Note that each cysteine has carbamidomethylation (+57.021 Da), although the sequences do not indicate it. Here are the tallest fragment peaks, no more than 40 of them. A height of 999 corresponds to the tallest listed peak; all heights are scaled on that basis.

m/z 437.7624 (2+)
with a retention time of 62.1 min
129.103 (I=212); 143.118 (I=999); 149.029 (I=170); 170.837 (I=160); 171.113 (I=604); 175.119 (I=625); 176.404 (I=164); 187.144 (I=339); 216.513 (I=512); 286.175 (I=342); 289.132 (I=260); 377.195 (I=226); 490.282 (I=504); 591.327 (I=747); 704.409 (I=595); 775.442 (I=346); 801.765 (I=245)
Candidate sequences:
1) VALTLAMR (confident)
PTMs: none
Bond coverage: 6 of 7
Protein match: Thymidine phosphorylase (deoA, B4EWA3)
Position in protein: 57-64
Observed mass: 873.510 Da
Ions assigned:
- 143.118: a2
- 171.113: b2
- 175.119: y1
- 286.175: int(ALT)
- 289.132: y2-NH3
- 377.195: y3
- 490.282: y4
- 591.327: y5
- 704.409: y6
- 775.442: y7

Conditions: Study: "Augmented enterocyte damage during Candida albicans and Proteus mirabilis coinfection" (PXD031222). Species in the dataset: Candida albicans and Proteus mirabilis HI4320. Recorded for this sample: strain: HI4320; medium: KBM cell culture medium; treatment: none (unconditioned medium); time: 5 h. The peptides come from proteins digested with trypsin. The data come from Q Exactive HF.